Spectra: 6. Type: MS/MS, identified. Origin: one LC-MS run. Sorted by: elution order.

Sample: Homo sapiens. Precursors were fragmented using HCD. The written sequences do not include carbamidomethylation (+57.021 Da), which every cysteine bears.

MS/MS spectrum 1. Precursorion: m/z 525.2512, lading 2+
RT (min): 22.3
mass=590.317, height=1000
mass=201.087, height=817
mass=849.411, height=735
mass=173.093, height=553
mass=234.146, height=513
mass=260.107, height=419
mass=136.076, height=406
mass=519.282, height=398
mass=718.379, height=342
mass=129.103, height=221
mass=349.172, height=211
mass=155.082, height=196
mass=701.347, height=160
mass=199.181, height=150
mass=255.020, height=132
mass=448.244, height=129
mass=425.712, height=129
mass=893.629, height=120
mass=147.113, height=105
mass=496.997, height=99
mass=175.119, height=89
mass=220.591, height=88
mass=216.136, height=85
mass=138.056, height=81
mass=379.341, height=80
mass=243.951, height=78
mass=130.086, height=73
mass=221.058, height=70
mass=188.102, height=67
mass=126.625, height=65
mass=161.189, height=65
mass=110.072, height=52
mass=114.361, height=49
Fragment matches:
y1-H2O	129.10
y1-NH3	130.09
y1	147.11
a2	173.09
b2	201.09
y2-H2O	216.14
y2	234.15
internal MQ	260.11
y3	349.17
y4	448.24
y5	519.28
y6	590.32
y7-NH3	701.35
y7	718.38
y8	849.41
Best candidate: AEMQAAVDSK, 0.99
Mods: none
Monoisotopic mass: 1048.4859 Da
Explained intensity: 74%
Taxon: Homo sapiens
Order not shown by the fragments: A1-E2

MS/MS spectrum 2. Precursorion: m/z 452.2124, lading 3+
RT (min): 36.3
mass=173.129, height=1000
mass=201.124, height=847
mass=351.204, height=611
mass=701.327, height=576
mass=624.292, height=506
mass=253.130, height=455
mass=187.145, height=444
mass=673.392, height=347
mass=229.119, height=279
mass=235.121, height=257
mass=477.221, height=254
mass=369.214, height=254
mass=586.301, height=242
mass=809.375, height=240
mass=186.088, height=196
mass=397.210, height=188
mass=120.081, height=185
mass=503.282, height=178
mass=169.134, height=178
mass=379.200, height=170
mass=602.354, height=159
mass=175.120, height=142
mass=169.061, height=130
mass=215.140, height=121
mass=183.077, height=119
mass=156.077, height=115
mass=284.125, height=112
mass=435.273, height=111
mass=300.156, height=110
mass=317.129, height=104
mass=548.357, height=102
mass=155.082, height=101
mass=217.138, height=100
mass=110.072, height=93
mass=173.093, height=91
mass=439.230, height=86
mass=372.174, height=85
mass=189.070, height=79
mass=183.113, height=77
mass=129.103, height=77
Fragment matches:
imm H	110.07
imm F	120.08
y1	156.08
a2	173.09
b2-H2O	183.08
y2-H2O	235.12
y2	253.13
b3-H2O	284.13
internal MGQ	317.13
b4-H2O	397.21
y4	477.22
y5	624.29
y7	809.38
Best candidate: EATIMGQFSHPH, 0.90
Mods: none
Monoisotopic mass: 1353.6136 Da
Explained intensity: 29%
Taxon: Homo sapiens
Order not shown by the fragments: E1-M5, G6-Q7, S9-H10

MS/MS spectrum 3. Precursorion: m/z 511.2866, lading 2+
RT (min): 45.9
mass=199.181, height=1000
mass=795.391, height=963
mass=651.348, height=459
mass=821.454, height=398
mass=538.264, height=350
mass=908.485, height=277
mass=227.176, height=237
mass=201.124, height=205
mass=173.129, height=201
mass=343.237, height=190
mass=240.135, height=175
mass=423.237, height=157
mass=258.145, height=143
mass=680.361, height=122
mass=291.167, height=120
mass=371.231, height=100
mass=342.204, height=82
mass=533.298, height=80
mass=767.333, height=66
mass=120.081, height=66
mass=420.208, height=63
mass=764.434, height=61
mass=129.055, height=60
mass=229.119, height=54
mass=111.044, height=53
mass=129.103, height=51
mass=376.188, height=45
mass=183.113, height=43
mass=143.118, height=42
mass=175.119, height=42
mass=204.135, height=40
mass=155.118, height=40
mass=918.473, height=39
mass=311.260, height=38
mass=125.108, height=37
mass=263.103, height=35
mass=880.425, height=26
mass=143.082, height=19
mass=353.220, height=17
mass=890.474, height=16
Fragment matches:
imm F	120.08
a2	173.13
y1	175.12
b2-H2O	183.11
internal LI-CO	199.18
b2	201.12
internal LI	227.18
internal ID	229.12
b3-H2O	240.14
b3	258.15
internal DF	263.10
internal LID	342.20
a4	343.24
b4-H2O	353.22
b4	371.23
internal IDF	376.19
y3	423.24
y4	538.26
y5	651.35
y6	764.43
y7	821.45
y8-H2O	890.47
y8	908.49
Best candidate: LSGLIDFTR, 0.99
Mods: none
Monoisotopic mass: 1020.5604 Da
Explained intensity: 70%
Taxon: Homo sapiens
Order not shown by the fragments: F7-T8

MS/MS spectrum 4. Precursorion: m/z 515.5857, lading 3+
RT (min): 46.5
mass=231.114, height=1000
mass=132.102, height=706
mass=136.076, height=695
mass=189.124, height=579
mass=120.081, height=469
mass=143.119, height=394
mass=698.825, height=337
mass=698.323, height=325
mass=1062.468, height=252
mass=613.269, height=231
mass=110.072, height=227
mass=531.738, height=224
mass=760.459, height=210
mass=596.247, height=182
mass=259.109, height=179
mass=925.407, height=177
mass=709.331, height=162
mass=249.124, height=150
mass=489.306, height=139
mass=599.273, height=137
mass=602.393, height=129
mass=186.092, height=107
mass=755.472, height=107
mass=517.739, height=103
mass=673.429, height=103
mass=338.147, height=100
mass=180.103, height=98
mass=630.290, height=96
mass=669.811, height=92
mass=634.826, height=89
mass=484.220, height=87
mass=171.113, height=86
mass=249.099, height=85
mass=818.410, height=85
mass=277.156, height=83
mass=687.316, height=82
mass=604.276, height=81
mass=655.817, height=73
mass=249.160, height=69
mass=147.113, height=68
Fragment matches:
imm H	110.07
imm F	120.08
y1	132.10
imm Y	136.08
y2-H2O	171.11
y2	189.12
a2	249.12
internal YL-CO	249.16
b2-H2O	259.11
internal YL	277.16
internal AEH	338.15
b9-H2O^2	531.74
b5-H2O	596.25
b10-H2O^2	613.27
y11^2	634.83
b11-H2O^2	669.81
b12-H2O^2	698.32
b12-NH3^2	698.83
b6-H2O	709.33
y7	818.41
b8-H2O	925.41
b9-H2O	1062.47
Best candidate: EFAEHITN[+0.9840]HYLGL, 0.90
Mods: deamidation on N8
Monoisotopic mass: 1543.7307 Da
Explained intensity: 64%
Taxon: Homo sapiens
Order not shown by the fragments: E1-F2, A3-I6, T7-L11

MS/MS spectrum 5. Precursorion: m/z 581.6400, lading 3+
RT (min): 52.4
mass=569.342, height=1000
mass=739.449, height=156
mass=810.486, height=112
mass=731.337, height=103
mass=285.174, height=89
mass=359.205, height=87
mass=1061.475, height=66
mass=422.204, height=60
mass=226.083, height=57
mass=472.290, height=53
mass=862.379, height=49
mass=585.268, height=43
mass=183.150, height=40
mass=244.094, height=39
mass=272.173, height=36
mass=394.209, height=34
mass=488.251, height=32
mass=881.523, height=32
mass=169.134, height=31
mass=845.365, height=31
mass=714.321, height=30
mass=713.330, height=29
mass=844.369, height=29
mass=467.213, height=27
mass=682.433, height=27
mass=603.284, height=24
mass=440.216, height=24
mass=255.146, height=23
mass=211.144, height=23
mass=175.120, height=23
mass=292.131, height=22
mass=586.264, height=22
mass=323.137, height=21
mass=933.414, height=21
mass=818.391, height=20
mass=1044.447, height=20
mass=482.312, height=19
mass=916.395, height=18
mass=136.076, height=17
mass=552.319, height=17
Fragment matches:
imm Y	136.08
y1	175.12
internal LP-CO	183.15
internal LP	211.14
b2-H2O	226.08
b2	244.09
y2-NH3	255.15
y2	272.17
y5^2	285.17
internal YQ	292.13
b3-H2O	323.14
y3	359.21
b4-H2O	422.20
b4	440.22
y4	472.29
internal PVYQ	488.25
y5-NH3	552.32
y5	569.34
b5-H2O	585.27
b5	603.28
y6	682.43
b6-H2O	713.33
b6	731.34
y7	739.45
y8	810.49
b7-H2O	844.37
b7-H2O iso1	845.37
b7	862.38
y9	881.52
b8-NH3	916.40
b8	933.41
b10-NH3	1044.45
b10	1061.48
Best candidate: QN[+0.9840]PVYQMAAGLPLSPR, 0.85; or other, 0.15
Mods: deamidation on N2
Monoisotopic mass: 1741.8821 Da
Explained intensity: 93%
Taxon: Homo sapiens
Order not shown by the fragments: Q1-N2, P3-V4

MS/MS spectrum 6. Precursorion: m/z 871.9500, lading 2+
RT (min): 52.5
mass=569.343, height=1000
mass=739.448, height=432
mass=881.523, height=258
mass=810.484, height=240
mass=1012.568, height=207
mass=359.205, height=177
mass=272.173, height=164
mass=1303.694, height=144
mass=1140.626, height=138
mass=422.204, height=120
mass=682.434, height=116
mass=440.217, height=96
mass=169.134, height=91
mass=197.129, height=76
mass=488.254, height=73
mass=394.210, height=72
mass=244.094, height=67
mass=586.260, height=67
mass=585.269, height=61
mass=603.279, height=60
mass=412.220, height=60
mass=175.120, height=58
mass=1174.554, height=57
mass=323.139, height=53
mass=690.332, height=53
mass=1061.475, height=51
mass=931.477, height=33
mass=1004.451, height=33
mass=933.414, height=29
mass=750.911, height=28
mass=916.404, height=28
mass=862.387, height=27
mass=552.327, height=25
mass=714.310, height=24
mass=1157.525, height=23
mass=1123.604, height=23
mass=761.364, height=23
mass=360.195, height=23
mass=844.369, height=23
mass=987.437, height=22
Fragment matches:
internal PV-CO	169.13
y1	175.12
internal PV	197.13
b2	244.09
y2	272.17
b3-H2O	323.14
y3	359.21
internal PVY	360.20
a4	412.22
b4-H2O	422.20
b4	440.22
internal PVYQ	488.25
y5	569.34
b5-H2O	585.27
b5-NH3	586.26
b5	603.28
y6	682.43
internal PVYQMA	690.33
b6-NH3	714.31
y7	739.45
y8	810.48
b7-H2O	844.37
b7	862.39
y9	881.52
b8-NH3	916.40
b8	933.41
b9-NH3	987.44
b9	1004.45
y10	1012.57
b10	1061.48
y11-NH3	1123.60
y11	1140.63
b11-NH3	1157.53
b11	1174.55
y12	1303.69
Best candidate: QN[+0.9840]PVYQMAAGLPLSPR, 0.98
Mods: deamidation on N2
Monoisotopic mass: 1741.8821 Da
Explained intensity: 96%
Taxon: Homo sapiens
Order not shown by the fragments: Q1-N2, P3-V4, P12-L13